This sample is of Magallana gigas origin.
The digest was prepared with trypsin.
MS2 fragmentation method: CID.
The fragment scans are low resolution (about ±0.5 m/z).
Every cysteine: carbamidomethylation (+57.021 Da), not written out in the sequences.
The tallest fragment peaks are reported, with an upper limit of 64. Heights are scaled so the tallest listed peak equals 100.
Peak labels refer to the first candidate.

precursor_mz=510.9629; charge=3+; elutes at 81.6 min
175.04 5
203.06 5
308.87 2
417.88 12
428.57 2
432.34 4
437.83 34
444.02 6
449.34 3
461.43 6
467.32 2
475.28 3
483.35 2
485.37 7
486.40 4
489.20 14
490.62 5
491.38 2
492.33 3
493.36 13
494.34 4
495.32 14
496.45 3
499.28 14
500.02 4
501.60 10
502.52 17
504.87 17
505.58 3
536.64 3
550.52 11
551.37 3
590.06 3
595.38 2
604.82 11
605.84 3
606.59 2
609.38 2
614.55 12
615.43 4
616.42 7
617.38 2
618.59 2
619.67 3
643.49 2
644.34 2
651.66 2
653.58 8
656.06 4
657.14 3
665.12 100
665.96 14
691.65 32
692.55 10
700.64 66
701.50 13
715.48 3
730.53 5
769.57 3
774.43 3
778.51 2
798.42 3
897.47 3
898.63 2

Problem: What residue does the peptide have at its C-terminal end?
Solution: Lysine, K.

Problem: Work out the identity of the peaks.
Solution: 485.37 is y4; 616.42 is y5; 715.48 is y6; 550.52 is y10²⁺; 614.55 is y11²⁺; 665.12 is y12²⁺; 700.64 is y13²⁺; 203.06 is b2; 432.34 is b4; 437.83 is y12-H2O³⁺; 691.65 is y13-H2O²⁺; 175.04 is a2; 617.38 is y5 iso1

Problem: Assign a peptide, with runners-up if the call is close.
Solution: MATQLTGLVMPIKK
Estimated probability: 0.99

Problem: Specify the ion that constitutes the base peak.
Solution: m/z 665.12: y12²⁺, the last 12 residues (TQLTGLVMPIKK), charge 2+.